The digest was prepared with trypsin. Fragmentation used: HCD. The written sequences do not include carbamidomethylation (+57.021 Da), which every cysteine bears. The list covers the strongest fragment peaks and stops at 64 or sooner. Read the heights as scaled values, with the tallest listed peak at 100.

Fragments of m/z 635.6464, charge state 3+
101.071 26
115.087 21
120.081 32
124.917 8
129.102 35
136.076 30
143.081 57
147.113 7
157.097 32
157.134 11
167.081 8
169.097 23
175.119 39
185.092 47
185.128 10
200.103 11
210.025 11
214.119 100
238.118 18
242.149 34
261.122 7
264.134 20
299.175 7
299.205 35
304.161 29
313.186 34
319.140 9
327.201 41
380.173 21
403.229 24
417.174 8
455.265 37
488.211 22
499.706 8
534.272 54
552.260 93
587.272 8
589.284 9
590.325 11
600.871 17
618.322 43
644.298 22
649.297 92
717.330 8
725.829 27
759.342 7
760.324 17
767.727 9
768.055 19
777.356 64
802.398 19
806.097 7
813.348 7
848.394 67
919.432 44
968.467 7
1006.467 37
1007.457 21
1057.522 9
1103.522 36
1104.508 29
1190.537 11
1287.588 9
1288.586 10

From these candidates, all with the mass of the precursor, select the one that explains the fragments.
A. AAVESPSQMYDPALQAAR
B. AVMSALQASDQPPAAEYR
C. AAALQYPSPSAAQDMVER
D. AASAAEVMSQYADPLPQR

Selected: C, AAALQYPSPSAAQDMVER. The number of matched b and y ions is 3 for A, 2 for B, 22 for C and 2 for D.

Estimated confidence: 99%
Annotation: {"imm(Q)": 101.071, "a2": 115.087, "imm(Y)": 136.076, "b2": 143.081, "PS-CO internal": 157.097, "AL-CO internal": 157.134, "PS-H2O internal": 167.081, "y1": 175.119, "PS internal": 185.092, "AL internal": 185.128, "AQ internal": 200.103, "b3": 214.119, "LQ internal": 242.149, "YP internal": 261.122, "a4": 299.205, "y2": 304.161, "ALQ internal": 313.186, "b4": 327.201, "y6-H2O++": 380.173, "y3": 403.229, "b5": 455.265, "y4": 534.272, "y10++": 552.260, "y11-NH3++": 587.272, "a6": 590.325, "b6": 618.322, "y12++": 644.298, "y5": 649.297, "y13-NH3++": 717.330, "y13++": 725.829, "y6-H2O": 759.342, "y6-NH3": 760.324, "y6": 777.356, "b8": 802.398, "y7": 848.394, "y8": 919.432, "b10-H2O": 968.467, "y9": 1006.467, "b11": 1057.522, "y10": 1103.522, "y11": 1190.537, "y12": 1287.588, "y12 M+1": 1288.586}